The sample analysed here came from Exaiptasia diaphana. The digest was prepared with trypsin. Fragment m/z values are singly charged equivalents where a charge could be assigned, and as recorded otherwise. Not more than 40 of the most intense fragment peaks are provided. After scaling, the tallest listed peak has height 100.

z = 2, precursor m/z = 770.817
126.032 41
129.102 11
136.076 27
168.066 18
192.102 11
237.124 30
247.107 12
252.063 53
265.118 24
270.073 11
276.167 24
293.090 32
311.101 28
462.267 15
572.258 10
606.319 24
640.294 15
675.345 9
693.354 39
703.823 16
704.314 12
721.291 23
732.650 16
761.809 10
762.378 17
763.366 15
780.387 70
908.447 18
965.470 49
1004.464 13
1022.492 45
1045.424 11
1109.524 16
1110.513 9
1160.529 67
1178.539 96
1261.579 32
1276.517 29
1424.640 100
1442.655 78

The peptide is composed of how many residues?
15 amino acid residues.

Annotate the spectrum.
276.167: y2 | 462.267: y4 | 606.319: y6 | 693.354: y7 | 780.387: y8 | 908.447: y9 | 965.470: y10 | 1022.492: y11 | 1109.524: y12 | 1276.517: y13 | 265.118: b2 | 675.345: y7-H2O | 762.378: y8-H2O | 763.366: y8-NH3 | 1004.464: y11-H2O | 1178.539: y13-H3PO4 | 640.294: y14-H3PO4++ | 247.107: b2-H2O | 237.124: a2 | 761.809: p-H2O++ | 136.076: imm Y | 1110.513: y12 13C

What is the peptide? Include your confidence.
YTS[+79.9663]SGGQSSGSSVTR, probability 95%